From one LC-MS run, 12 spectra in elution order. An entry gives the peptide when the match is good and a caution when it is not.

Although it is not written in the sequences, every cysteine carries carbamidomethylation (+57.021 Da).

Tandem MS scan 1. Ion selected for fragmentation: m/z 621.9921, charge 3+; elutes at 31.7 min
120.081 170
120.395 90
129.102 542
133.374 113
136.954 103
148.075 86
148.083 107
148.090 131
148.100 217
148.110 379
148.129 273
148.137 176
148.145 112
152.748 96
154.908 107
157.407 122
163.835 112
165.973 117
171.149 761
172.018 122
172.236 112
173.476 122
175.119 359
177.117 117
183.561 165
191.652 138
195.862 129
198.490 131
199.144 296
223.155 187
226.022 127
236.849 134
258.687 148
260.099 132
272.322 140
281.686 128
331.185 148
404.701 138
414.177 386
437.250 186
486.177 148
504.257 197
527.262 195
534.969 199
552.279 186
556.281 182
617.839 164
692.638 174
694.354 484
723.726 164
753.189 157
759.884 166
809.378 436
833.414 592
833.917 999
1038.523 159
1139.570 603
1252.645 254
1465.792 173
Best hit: VVFEHITTKDAADYVR
P(correct): 99%
Mods: none; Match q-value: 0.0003; Observed mass: 1862.954 Da
Peak identities:
mz,ion
120.081,F immonium
171.149,a2
175.119,y1
199.144,b2
414.177,internal FEH
437.250,y3
527.262,internal FEHI
552.279,y4
694.354,y6
759.884,y13(2+)
809.378,y7
833.414,y14(2+)
833.917,y14(2+)+i
1038.523,y9
1139.570,y10
1252.645,y11

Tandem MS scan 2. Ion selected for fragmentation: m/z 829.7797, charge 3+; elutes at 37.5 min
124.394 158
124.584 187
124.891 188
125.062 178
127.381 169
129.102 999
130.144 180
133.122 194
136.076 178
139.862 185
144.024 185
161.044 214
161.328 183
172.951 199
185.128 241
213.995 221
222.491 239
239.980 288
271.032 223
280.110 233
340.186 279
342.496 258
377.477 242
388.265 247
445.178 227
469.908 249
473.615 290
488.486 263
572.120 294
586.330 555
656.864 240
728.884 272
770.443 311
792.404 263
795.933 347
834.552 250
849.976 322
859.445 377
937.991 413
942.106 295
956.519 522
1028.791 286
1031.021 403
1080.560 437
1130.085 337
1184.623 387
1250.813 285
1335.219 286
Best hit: KTVVADGVGQGYKEVQEISPNLR
P(correct): 60%
Observed mass: 2486.317 Da
Peak identities:
mz,ion
136.076,Y immonium
586.330,y5
656.864,y11(2+)
770.443,b8
859.445,y15(2+)
956.519,y8
1184.623,y10

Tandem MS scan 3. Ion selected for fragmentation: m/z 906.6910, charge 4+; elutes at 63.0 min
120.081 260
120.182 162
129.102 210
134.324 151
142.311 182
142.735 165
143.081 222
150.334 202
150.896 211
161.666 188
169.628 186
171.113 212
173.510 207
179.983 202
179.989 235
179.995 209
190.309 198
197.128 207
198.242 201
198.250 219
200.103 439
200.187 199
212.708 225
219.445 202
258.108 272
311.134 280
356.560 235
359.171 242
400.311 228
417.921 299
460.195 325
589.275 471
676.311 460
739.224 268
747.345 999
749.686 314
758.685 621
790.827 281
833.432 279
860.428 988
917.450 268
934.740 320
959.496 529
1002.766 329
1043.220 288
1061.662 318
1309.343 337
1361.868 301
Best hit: AAGAELVGM(+15.99)EDLADQIKKGEM(+15.99)NFDVVIASPDAMR
P(correct): 60%
Observed mass: 3622.735 Da
Peak identities:
mz,ion
120.081,F immonium
143.081,b2
200.103,b3
258.108,internal GAE
589.275,y5
676.311,y6
747.345,y7
860.428,y8
959.496,y9

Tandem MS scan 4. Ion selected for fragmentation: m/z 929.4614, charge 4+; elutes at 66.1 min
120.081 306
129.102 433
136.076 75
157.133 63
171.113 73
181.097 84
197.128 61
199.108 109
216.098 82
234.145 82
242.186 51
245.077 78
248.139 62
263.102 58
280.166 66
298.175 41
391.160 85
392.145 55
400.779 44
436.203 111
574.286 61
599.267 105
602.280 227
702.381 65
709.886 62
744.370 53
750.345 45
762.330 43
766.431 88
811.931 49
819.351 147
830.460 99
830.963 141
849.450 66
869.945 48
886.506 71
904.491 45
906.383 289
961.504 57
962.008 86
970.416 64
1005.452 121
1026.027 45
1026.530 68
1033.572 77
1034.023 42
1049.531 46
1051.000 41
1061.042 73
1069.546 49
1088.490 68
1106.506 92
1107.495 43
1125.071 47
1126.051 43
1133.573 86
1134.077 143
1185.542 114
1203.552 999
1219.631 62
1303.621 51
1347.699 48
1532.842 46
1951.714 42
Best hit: AIKPVYDVFKEAGIQFDESQFVPTVSGYYSDSK
P(correct): 99%
Mods: none; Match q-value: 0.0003; Observed mass: 3713.816 Da
Peak identities:
mz,ion
120.081,F immonium
129.102,y1-H2O
136.076,Y immonium
157.133,a2
171.113,internal GI
181.097,internal PT-H2O
197.128,b4-NH3(2+)
199.108,internal PT
216.098,internal SQ
234.145,y2
242.186,internal IK
245.077,internal DE
263.102,internal FD
280.166,internal VPT-H2O
298.175,internal VPT
391.160,internal QFD
392.145,internal FDE
436.203,y4
574.286,internal PVYDV
599.267,y5
602.280,y11(2+)
709.886,b13(2+)
762.330,y6
766.431,b14(2+)
819.351,y7
830.460,b15(2+)
830.963,b15(2+)+i
886.506,b8
906.383,y8
961.504,b17(2+)
962.008,b17(2+)+i
1005.452,y9
1026.027,b18(2+)
1026.530,b18(2+)+i
1033.572,b9
1069.546,b19(2+)
1088.490,y10-H2O
1106.506,y10
1133.573,b20(2+)
1134.077,b20(2+)+i
1185.542,y11-H2O
1203.552,y11

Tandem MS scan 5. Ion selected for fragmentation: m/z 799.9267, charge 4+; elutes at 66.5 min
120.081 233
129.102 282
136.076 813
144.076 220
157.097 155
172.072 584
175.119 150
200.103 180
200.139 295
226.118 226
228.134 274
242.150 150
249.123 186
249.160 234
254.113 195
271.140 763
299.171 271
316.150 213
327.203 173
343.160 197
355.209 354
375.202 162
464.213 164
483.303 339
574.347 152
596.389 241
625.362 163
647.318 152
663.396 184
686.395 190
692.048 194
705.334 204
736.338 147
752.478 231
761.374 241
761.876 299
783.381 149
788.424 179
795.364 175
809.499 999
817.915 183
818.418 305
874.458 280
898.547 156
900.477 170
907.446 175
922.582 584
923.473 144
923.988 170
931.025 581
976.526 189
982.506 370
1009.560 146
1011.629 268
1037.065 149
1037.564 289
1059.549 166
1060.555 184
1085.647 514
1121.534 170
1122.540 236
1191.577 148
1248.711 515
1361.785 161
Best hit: NGVNLFAGDKYAGLSEQALYYIGGVIKHAK
P(correct): 90%
Mods: none; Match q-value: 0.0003; Observed mass: 3195.678 Da
Peak identities:
mz,ion
120.081,F immonium
129.102,y1-H2O
136.076,Y immonium
144.076,a2
157.097,internal GV
172.072,b2
200.103,internal QA
200.139,y2-H2O
228.134,internal NL
242.150,internal AGL
254.113,b3-NH3
271.140,b3
327.203,internal VNL
355.209,y3
375.202,internal NLF
464.213,internal GDKY
483.303,y4
596.389,y5
752.478,y7
809.499,y8
900.477,y25(3+)
922.582,y9
1009.560,y19(2+)
1085.647,y10
1248.711,y11
1361.785,y12

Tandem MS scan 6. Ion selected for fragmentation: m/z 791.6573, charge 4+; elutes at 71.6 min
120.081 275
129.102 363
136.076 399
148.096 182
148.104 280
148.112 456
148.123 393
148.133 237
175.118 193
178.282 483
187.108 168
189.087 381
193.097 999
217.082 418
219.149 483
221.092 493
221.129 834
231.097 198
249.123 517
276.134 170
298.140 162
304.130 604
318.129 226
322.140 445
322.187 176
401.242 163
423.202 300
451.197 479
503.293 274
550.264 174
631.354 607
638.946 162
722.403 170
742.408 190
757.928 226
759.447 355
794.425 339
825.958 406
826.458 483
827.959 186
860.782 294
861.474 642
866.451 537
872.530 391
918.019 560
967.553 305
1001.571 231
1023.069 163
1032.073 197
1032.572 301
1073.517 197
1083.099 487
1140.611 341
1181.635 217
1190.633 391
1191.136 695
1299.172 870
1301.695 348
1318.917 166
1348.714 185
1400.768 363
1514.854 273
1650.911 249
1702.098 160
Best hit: GYTFVSETDTEVIAHLVNWELKQGGTLR
P(correct): 99%
Mods: none; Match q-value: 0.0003; Observed mass: 3162.600 Da
Peak identities:
mz,ion
120.081,F immonium
136.076,Y immonium
175.118,y1
187.108,internal VS
189.087,internal SE-CO
193.097,a2
217.082,internal SE
221.092,b2
221.129,internal TF-CO
231.097,internal ET
249.123,internal TF
304.130,b3-H2O
318.129,internal SET
322.140,b3
322.187,internal IAH
451.197,b4-H2O
503.293,y5
550.264,b5-H2O
631.354,y6
759.447,y7
825.958,y14(2+)
826.458,y14(2+)+i
861.474,y15(2+)
872.530,y8
918.019,y16(2+)
967.553,y17(2+)
1001.571,y9
1023.069,y18-H2O(2+)
1032.073,y18(2+)
1032.572,y18(2+)+i
1073.517,b19-NH3(2+)
1181.635,y21-H2O(2+)
1190.633,y21(2+)
1191.136,y21(2+)+i
1301.695,y11
1400.768,y12
1650.911,y14

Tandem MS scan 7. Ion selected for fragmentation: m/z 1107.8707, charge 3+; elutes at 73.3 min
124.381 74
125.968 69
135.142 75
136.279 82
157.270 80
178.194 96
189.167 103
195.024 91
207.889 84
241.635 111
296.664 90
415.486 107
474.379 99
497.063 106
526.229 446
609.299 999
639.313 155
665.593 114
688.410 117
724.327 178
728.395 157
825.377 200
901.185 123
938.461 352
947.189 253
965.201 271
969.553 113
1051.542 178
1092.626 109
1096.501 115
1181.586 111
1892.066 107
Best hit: AIGATGSAVGEVVFNTSMTGYQEILTDPSYSR
P(correct): 60%
Observed mass: 3320.590 Da
Peak identities:
mz,ion
609.299,y5
724.327,y6
728.395,b9
825.377,y7
938.461,y8
1051.542,y9
1096.501,y19-H2O(2+)

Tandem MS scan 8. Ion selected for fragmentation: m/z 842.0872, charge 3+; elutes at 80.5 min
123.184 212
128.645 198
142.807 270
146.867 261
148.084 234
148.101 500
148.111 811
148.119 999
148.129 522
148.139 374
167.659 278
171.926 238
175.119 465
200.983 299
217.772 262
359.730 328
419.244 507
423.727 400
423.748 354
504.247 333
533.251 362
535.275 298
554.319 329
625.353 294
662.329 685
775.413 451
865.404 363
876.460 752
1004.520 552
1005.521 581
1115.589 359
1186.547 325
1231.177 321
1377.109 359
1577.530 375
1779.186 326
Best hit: M(+15.99)DKIFVDEAVNELQTIQDMLR
P(correct): 90%
Mods: oxidation on M1; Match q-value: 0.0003; Observed mass: 2523.240 Da
Peak identities:
mz,ion
175.119,y1
419.244,y3
504.247,b4
533.251,b9(2+)
662.329,y5
775.413,y6
865.404,b7
876.460,y7
1004.520,y8
1005.521,y8+i

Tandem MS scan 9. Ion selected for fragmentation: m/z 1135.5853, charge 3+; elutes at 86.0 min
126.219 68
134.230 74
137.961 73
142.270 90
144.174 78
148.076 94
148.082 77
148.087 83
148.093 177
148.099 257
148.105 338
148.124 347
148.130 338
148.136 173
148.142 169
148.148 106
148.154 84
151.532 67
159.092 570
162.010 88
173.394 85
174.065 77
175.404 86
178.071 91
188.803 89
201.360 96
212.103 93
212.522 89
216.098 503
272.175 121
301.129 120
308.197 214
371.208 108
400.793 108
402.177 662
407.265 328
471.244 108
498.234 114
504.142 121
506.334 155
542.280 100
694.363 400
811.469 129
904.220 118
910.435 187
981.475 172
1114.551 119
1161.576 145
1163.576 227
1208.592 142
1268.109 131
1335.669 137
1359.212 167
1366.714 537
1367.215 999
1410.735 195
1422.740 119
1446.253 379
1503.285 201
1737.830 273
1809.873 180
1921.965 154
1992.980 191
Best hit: TNWLASPPLVVAYALAGNMNINLASEPIGHDR
P(correct): 90%
Mods: none; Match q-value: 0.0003; Observed mass: 3403.734 Da
Peak identities:
mz,ion
159.092,W immonium
216.098,b2
308.197,internal PPL
371.208,internal WLA
402.177,b3
407.265,internal PPLV
498.234,b4-NH3
506.334,internal PPLVV
694.363,y6
910.435,y8
981.475,y9
1163.576,y22(2+)
1208.592,y11
1366.714,y26(2+)
1367.215,y26(2+)+i
1737.830,y16
1921.965,y18
1992.980,y19

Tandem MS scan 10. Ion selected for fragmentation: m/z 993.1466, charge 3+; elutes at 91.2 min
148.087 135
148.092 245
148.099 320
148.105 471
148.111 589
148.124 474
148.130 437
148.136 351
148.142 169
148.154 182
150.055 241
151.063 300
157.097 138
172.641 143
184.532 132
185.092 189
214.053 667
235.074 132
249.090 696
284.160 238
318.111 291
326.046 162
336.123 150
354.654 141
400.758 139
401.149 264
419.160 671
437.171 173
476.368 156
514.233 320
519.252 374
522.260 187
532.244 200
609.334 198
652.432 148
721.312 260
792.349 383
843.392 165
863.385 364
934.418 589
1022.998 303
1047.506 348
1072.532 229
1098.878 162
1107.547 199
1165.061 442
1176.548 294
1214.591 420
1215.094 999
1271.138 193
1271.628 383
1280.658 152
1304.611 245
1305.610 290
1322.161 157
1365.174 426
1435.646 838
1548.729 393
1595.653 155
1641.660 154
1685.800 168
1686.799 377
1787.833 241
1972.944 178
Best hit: TM(+15.99)STIVDAVASVTHIMQEIAAASDEQSR
P(correct): 99%
Mods: oxidation on M2; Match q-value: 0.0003; Observed mass: 2976.418 Da
Peak identities:
mz,ion
185.092,b2-CH4SO
235.074,internal M(+15.99)S
249.090,b2
318.111,b3-H2O
336.123,b3
419.160,b4-H2O
437.171,b4
519.252,y4
532.244,b5-H2O
721.312,y6
792.349,y7
843.392,y15(2+)
863.385,y8
934.418,y9
1047.506,y10
1107.547,y21(2+)
1165.061,y22(2+)
1176.548,y11
1214.591,y23(2+)
1215.094,y23(2+)+i
1271.138,y24(2+)
1271.628,y24(2+)+i
1304.611,y12
1305.610,y12+i
1365.174,y26(2+)
1435.646,y13
1548.729,y14
1685.800,y15
1972.944,y18

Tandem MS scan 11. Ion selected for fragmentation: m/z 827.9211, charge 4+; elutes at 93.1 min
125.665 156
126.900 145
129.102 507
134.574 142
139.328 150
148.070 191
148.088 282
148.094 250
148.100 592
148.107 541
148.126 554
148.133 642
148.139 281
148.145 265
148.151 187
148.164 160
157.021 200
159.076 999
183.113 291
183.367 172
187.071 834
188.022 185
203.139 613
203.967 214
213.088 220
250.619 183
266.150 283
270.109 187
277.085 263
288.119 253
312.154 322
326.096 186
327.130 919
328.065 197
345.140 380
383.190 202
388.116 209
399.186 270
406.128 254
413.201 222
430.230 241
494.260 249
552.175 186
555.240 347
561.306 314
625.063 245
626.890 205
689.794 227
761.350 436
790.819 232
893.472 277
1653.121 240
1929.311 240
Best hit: DATGIDPVSLIAFDKVVM(+15.99)TADAVKQVEEM(+15.99)LA
P(correct): 60%
Observed mass: 3307.655 Da
Peak identities:
mz,ion
159.076,a2
187.071,b2
203.139,y2
270.109,b3-H2O
288.119,b3
312.154,internal DPV
327.130,b4-H2O
345.140,b4
383.190,internal GIDP
388.116,internal EEM(+15.99)-H2O
399.186,internal DPVS
406.128,internal EEM(+15.99)
555.240,b6-H2O

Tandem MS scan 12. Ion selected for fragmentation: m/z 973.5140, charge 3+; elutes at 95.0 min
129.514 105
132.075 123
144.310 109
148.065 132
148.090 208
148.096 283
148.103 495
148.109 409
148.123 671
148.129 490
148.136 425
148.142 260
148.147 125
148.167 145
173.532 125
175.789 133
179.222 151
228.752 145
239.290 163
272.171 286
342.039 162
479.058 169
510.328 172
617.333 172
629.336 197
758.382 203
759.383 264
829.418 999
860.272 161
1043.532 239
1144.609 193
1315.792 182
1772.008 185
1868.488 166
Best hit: IITTVLQM(+15.99)VVNSIDYGLNVAEATNAPR
P(correct): 60%
Observed mass: 2917.520 Da
Peak identities:
mz,ion
272.171,y2
510.328,b5-H2O
629.336,y6
758.382,y7
829.418,y8

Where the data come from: The sample was prepared from Escherichia coli. E. coli K-12 lysate SEC-fractionated, crosslinked with DSS, pooled, reduced/alkylated, LysC/trypsin digested, SCX and hSAX fractionated; nano-RP C18 50 cm LC, Q Exactive HF (or Fusion Lumos), top10 stepped-HCD, precursors z=3-6. Sample conditions: material: Fanconi anaemia monoubiquitin ligase complex; extract: SCX fractionation; fraction: SCX 25 to 28. Digestion was done with trypsin.